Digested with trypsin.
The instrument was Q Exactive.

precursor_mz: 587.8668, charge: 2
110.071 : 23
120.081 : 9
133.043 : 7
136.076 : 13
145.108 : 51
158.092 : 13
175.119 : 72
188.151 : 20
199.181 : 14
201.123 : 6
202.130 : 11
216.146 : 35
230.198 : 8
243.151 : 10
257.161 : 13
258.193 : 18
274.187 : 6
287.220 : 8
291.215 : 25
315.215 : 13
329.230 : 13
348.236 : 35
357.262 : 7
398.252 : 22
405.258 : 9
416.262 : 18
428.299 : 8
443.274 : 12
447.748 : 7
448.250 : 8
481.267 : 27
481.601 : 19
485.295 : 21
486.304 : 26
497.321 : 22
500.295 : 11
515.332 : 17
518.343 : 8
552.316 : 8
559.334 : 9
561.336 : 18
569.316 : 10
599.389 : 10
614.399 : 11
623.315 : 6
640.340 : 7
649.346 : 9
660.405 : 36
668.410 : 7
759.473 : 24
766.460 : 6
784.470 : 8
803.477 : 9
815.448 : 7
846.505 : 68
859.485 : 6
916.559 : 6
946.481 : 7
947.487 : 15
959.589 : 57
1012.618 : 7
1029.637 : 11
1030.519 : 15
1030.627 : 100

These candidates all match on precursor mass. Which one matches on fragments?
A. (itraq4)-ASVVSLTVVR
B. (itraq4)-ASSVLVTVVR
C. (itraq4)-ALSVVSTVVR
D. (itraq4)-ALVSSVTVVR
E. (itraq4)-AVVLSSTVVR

C = (itraq4)-ALSVVSTVVR. Count of matched b and y ions: 4 for A, 4 for B, 12 for C, 9 for D and 7 for E.

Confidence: 99%
Peak assignments:
175.119: y1
846.505: y8
959.589: y9
145.108: whole tag
660.405: y6
216.146: b1
759.473: y7
497.321: b4-H2O
398.252: b3-H2O
188.151: a1
416.262: b3
561.336: y5
515.332: b4
257.161: y2-NH3
329.230: b2
158.092: y1-NH3
614.399: b5
784.470: b7-H2O
201.123: internal LS
274.187: y2